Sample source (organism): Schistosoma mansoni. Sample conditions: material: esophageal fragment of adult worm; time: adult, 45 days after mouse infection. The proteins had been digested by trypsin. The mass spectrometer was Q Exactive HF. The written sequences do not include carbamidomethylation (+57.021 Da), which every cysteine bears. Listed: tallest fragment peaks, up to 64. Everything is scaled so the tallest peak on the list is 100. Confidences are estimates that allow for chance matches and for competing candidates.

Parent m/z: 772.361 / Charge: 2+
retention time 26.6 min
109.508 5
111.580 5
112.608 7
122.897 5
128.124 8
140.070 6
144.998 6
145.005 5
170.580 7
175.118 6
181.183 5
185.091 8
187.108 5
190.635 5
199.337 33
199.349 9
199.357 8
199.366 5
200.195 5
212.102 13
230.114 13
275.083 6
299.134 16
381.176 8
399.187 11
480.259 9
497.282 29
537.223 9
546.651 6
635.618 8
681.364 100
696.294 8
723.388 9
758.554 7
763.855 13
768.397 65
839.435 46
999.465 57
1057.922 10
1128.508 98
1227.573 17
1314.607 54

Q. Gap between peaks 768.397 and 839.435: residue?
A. The peaks are 71.038 apart, matching alanine (A) with residue mass 71.037.

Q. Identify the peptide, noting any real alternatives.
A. QTSVECASPSPGPAR
Certainty: 99%
Not ruled out: none in contention

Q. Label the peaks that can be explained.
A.
- y1, 175.118
- internal SP, 185.091
- internal SV, 187.108
- b2-H2O, 212.102
- b2, 230.114
- b3-H2O, 299.134
- b4-NH3, 399.187
- y5-NH3, 480.259
- y5, 497.282
- y7, 681.364
- y8, 768.397
- y9, 839.435
- y10, 999.465
- y11, 1128.508
- y12, 1227.573
- y13, 1314.607

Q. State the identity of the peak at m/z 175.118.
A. The peak at m/z 175.118 is y1: the last residue (R), charge 1+.

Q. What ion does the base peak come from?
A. The peak at m/z 681.364 belongs to y7, i.e. the last 7 residues (PSPGPAR), charge 1+.

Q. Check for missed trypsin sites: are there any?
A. None present.